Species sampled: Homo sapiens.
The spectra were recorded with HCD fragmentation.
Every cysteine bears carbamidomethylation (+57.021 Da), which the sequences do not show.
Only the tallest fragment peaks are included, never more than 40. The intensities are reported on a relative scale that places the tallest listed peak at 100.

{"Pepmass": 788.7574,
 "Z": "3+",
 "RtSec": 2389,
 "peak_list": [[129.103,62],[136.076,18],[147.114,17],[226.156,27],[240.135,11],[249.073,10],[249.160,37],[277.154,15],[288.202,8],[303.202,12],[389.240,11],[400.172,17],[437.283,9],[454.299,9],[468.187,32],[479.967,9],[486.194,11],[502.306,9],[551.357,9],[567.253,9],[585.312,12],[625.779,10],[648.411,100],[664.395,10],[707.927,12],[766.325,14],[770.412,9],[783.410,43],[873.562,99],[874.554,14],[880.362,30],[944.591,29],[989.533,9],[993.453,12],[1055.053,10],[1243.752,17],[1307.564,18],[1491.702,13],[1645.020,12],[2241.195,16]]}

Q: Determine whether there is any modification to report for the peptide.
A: No modifications to list.

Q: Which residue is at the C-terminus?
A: That is lysine (K).

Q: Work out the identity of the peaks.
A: y1+ +K = 147.114, y4+ +PPI = 454.299, y5+ +P = 551.357, y6+ +P = 648.411, y8+ +PK = 873.562, y8++ = 437.283, y9+ +A = 944.591, y12+ +EGL = 1243.752, b6+ = 766.325, b7+ +N = 880.362, b8+ +I = 993.453, b10++ +QE = 625.779, b11+ +G = 1307.564, b13+ +LA = 1491.702, y1-H2O+ = 129.103, b2-H2O+ = 240.135, int(PK) = 226.156, int(PPPPI) = 502.306, Imm-Y = 136.076

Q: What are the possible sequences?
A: KEYTDENIQEGLAPKPPPPIK
Reliability: 99%

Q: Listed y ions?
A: y1, y4, y5, y6, y8, y9 and y12.

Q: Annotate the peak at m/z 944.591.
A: m/z 944.591 is assigned as y9+, that is, the last 9 residues (APKPPPPIK), charge 1+.